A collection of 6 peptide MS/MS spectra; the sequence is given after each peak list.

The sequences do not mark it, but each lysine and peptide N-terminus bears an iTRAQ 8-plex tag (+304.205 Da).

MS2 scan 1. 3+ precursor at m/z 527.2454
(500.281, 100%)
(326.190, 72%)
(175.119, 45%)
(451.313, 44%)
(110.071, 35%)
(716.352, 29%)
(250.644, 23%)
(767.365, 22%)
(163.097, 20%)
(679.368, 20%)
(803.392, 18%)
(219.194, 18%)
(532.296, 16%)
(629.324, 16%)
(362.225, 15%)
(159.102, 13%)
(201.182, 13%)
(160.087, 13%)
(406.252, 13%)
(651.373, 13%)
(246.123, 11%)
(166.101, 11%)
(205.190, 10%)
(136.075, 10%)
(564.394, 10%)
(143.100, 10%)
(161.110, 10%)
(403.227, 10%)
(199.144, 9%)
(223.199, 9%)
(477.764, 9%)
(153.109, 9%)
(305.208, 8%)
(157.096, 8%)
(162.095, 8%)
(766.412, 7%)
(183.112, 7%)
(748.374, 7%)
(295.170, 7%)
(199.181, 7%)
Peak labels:
175.119: y1 +R
403.227: y3 +LD
500.281: y4 +P
250.644: y4²⁺
629.324: y5 +E
716.352: y6 +S
803.392: y7 +S
532.296: b3-H3PO4
679.368: b4-H3PO4
766.412: b5-H3PO4
Shortlist:
#1 TGS(+79.97)FSSEPLDR [probable]
Molecular formula: C57[13C]7H103N17[15N]O26P; Mass error: -5.7 ppm; Bond coverage: 6 of 10; Protein's organism: Phaeodactylum tricornutum; Neutral mass: 1578.714 Da

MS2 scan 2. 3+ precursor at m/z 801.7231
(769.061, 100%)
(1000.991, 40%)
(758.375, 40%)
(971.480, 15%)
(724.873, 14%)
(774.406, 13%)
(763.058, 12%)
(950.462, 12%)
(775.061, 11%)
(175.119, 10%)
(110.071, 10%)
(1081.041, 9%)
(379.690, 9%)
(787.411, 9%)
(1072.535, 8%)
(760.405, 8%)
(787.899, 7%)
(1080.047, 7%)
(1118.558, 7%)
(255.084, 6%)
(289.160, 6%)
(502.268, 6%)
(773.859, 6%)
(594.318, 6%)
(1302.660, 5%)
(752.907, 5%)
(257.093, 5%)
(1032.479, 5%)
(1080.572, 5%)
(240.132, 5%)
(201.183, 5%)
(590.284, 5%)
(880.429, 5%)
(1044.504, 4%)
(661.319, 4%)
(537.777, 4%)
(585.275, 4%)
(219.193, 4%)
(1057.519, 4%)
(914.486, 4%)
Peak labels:
175.119: y1 +R
289.160: y3 +GG
590.284: y6 +ATE
661.319: y7 +A
758.375: y8 +P
379.690: y8²⁺
914.486: y10 +GV
971.480: y11 +G
1118.558: y12 +F
1302.660: y14 +AL
787.411: y16²⁺ +RD
880.429: y18²⁺ +AD
773.859: b12²⁺
950.462: y20-H3PO4²⁺
502.268: b7-H3PO4²⁺
537.777: b8-H3PO4²⁺
594.318: b9-H3PO4²⁺
724.873: b12-H3PO4²⁺
774.406: b13-H3PO4²⁺
769.061: p-H3PO4³⁺
240.132: internal-PAA
Shortlist:
#1 TAS(+79.97)ADRDALFGGVPAATEGGR [probable]
#2 T(+79.97)ASADRDALFGGVPAATEGGR [unlikely]
The fragments leave the site open.
Molecular formula: C91[13C]7H160N30[15N]O37P; Mass error: -2.5 ppm; Bond coverage: 12 of 20; Protein's organism: Phaeodactylum tricornutum; Neutral mass: 2402.147 Da

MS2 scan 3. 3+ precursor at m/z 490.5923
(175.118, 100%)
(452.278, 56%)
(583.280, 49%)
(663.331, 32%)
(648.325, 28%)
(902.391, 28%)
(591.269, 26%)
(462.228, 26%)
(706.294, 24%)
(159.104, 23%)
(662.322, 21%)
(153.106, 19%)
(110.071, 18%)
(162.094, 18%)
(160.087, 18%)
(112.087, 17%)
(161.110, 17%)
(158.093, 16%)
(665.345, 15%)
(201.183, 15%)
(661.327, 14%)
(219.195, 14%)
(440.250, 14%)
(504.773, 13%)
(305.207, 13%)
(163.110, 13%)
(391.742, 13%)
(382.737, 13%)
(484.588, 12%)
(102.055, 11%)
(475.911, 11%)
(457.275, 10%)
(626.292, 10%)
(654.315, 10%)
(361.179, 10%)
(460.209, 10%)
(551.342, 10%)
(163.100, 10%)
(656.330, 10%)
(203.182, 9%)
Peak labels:
175.118: y1 +R
361.179: y3 +GE
462.228: y4 +T
591.269: y5 +E
706.294: y6 +D
460.209: y8²⁺ +GR
452.278: b1 +F
551.342: b2 +V
382.737: b4²⁺ +GR
440.250: b5²⁺ +D
504.773: b6²⁺ +E
648.325: b9²⁺ +TGE
158.093: y1-NH3
902.391: y8-NH3
484.588: p-H2O³⁺
102.055: immonium E
112.087: immonium R-NH3
Shortlist:
#1 FVGRDETGER [confident]
Molecular formula: C55[13C]7H100N19[15N]O21; Mass error: -1.8 ppm; Bond coverage: 7 of 9; Protein's organism: Phaeodactylum tricornutum; Neutral mass: 1468.755 Da

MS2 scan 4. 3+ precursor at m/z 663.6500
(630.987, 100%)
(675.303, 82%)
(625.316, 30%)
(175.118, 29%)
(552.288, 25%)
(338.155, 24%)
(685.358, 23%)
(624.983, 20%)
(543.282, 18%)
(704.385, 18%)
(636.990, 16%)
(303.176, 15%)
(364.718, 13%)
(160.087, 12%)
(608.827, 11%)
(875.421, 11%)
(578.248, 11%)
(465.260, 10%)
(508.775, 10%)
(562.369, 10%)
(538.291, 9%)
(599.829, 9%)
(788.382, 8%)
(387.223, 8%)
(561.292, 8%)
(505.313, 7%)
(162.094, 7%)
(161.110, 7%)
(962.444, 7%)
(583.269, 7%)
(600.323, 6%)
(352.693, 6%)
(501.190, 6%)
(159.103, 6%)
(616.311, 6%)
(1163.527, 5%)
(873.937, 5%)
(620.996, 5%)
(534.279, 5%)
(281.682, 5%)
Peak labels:
175.118: y1 +R
578.248: y5
675.303: y6 +P
338.155: y6²⁺
788.382: y7 +L
875.421: y8 +S
962.444: y9 +S
1163.527: y11 +SN
562.369: b2 +RT
281.682: b2²⁺
364.718: b4-H3PO4²⁺
465.260: b6-H3PO4²⁺
508.775: b7-H3PO4²⁺
552.288: b8-H3PO4²⁺
608.827: b9-H3PO4²⁺
630.987: p-H3PO4³⁺
501.190: internal-PSNSD
Shortlist:
#1 RTPS(+79.97)SNSSLPSNSDR [probable]
Molecular formula: C69[13C]7H130N26[15N]O33P; Mass error: +0.7 ppm; Bond coverage: 8 of 14; Protein's organism: Phaeodactylum tricornutum; Neutral mass: 1987.928 Da

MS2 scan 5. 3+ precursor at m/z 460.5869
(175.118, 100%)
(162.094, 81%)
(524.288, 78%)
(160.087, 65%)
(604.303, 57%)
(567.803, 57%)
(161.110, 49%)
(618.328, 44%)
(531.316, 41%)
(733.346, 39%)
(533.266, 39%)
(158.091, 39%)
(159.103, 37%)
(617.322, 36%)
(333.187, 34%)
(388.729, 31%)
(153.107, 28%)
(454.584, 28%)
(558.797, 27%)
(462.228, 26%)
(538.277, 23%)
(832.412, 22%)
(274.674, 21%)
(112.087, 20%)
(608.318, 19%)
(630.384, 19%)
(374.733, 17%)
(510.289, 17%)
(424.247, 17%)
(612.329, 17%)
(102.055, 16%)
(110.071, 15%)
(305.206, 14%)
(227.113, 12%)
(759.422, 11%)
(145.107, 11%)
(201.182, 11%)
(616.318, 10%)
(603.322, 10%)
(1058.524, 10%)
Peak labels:
175.118: y1 +R
333.187: y3 +SA
462.228: y4 +E
533.266: y5 +A
604.303: y6 +A
733.346: y7 +E
832.412: y8 +V
274.674: b2²⁺ +SR
388.729: b4²⁺ +VE
424.247: b5²⁺ +A
524.288: b7²⁺ +AE
567.803: b8²⁺ +S
603.322: b9²⁺ +A
158.091: y1-NH3
531.316: b2-NH3
630.384: b3-NH3
759.422: b4-NH3
558.797: b8-H2O²⁺
454.584: p-H2O³⁺
102.055: immonium E
112.087: immonium R-NH3
Shortlist:
#1 SRVEAAESAR [confident]
Molecular formula: C49[13C]7H98N19[15N]O20; Mass error: -6.0 ppm; Bond coverage: 8 of 9; Protein's organism: Phaeodactylum tricornutum; Neutral mass: 1378.739 Da

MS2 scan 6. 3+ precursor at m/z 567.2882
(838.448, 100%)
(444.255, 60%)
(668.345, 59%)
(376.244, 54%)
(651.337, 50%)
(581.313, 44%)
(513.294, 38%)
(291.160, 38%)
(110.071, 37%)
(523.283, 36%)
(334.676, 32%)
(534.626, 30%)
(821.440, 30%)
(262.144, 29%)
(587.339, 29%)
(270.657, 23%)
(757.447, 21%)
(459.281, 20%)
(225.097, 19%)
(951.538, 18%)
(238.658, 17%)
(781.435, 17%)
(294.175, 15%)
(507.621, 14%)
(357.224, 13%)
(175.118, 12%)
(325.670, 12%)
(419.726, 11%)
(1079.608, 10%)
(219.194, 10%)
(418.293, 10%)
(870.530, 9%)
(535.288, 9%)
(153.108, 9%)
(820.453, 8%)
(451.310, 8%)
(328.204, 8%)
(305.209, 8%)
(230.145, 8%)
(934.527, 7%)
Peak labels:
175.118: y1 +R
376.244: b1 +A
523.283: b2 +M(+15.99)
651.337: b3 +Q
821.440: b5 +LG
934.527: b6 +L
357.224: y3-H3PO4
444.255: y4-H3PO4
581.313: y5-H3PO4
291.160: y5-H3PO4²⁺
668.345: y6-H3PO4
334.676: y6-H3PO4²⁺
781.435: y7-H3PO4
838.448: y8-H3PO4
419.726: y8-H3PO4²⁺
951.538: y9-H3PO4
459.281: b2-CH4SO
587.339: b3-CH4SO
757.447: b5-CH4SO
870.530: b6-CH4SO
534.626: p-H3PO4³⁺
225.097: internal-SH
110.071: immonium H
305.209: cleaved tag
Shortlist:
#1 AM(+15.99)QLGLSHSLS(+79.97)R [probable]
#2 AM(+15.99)QLGLSHS(+79.97)LSR [unlikely]
The fragments leave the site open.
Molecular formula: C61[13C]7H119N21[15N]O24PS; Mass error: -0.2 ppm; Bond coverage: 6 of 11; Protein's organism: Phaeodactylum tricornutum; Neutral mass: 1698.843 Da

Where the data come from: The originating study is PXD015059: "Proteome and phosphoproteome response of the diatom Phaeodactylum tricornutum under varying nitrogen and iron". Derived from Phaeodactylum tricornutum. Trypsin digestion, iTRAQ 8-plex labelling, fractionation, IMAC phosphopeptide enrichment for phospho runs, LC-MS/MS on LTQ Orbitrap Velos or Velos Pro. Proteins were digested with trypsin. Recorded on LTQ Orbitrap Velos.